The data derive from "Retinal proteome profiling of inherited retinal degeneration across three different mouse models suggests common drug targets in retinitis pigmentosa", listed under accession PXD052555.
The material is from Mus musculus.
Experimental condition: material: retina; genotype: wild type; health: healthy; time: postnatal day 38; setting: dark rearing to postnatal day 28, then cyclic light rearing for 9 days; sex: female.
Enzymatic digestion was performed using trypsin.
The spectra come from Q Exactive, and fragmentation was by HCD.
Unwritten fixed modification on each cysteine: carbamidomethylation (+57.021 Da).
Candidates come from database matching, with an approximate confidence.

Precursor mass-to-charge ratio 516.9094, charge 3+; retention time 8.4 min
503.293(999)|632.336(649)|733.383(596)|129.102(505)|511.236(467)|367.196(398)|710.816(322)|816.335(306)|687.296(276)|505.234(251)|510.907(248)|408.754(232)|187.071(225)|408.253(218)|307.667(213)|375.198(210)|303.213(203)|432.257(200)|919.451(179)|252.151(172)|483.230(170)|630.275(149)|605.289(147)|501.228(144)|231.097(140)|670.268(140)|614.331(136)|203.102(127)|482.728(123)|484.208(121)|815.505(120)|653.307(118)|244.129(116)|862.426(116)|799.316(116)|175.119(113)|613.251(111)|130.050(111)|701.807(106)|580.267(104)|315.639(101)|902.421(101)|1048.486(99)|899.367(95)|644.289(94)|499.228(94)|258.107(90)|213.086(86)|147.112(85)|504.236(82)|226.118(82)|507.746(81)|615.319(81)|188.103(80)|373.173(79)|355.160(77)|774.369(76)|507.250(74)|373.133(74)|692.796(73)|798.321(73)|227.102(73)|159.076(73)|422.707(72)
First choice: KDEQEGETEAERK, 99%
Modifications: none | Elemental formula: C61H101N19O28 | Calculated mass: 1547.7063 Da | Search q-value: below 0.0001 | Observed mass: 1547.706 Da | Stretches of unproven order: none
Labelled peaks:
503.293 → y4
632.336 → y5
733.383 → y6
129.102 → y1-H2O
511.236 → prec-NH3 3+
367.196 → y6 2+
710.816 → y12 2+
816.335 → b7
687.296 → b6
510.907 → prec-H2O 3+
187.071 → int. EG
307.667 → y5-H2O 2+
303.213 → y2
432.257 → y3
919.451 → y8
252.151 → y4 2+
630.275 → b5
501.228 → b4
231.097 → int. ET
670.268 → b6-NH3
614.331 → y5-H2O
203.102 → int. ET-CO
484.208 → b4-NH3
653.307 → y11 2+
244.129 → b2
862.426 → y7
799.316 → b7-NH3
613.251 → b5-NH3
701.807 → b12 2+
580.267 → y10-NH3 2+
315.639 → b5 2+
902.421 → y8-NH3
1048.486 → y9
899.367 → b8-H2O
644.289 → y11-H2O 2+
258.107 → int. EQ
213.086 → int. ET-H2O
147.112 → y1
226.118 → b2-H2O
615.319 → y5-NH3
373.173 → b3
355.160 → b3-H2O
373.133 → int. DEQ
692.796 → b12-H2O 2+
798.321 → b7-H2O
227.102 → b2-NH3
159.076 → int. EG-CO
422.707 → y7-H2O 2+